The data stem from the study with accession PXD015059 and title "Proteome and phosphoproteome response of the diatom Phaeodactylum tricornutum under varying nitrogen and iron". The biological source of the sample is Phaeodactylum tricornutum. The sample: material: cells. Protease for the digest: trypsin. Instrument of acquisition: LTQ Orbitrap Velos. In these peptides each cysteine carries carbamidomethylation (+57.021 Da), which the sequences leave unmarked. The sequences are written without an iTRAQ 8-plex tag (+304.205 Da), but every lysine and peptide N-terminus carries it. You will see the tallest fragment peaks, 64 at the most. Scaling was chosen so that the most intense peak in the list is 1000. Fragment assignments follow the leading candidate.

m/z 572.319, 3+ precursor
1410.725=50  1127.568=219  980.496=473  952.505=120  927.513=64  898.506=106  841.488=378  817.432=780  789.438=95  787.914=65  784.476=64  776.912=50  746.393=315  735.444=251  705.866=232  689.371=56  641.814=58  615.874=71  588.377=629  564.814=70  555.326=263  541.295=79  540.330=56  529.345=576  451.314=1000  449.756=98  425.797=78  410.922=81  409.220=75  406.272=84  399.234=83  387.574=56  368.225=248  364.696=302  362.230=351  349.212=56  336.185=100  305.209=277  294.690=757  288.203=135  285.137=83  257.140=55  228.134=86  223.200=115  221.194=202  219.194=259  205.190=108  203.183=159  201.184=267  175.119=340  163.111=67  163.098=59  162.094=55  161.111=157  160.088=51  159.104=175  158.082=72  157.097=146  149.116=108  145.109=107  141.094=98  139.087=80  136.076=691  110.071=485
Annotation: y1 +K at 451.314 | y2 +H at 588.377 | y2++ at 294.690 | y3 +F at 735.444 | y3++ at 368.225 | y4 +Y at 898.506 | y4++ at 449.756 | b1 +G at 362.230 | b4 +PET at 689.371 | b5 +G at 746.393 | b6 +A at 817.432 | b7 +Y at 980.496 | b8 +F at 1127.568 | y5-NH3 at 952.505 | a6 at 789.438 | immonium H at 110.071 | immonium Y at 136.076 | whole tag at 305.209
Interpretation: GPETGAYFHK
Confidence: 99%
Formula: C65[13C]14H119N19[15N]2O21
Calculated monoisotopic mass: 1713.9300 Da
Intensity explained: 54%
Backbone bonds with an ion: 7 of 9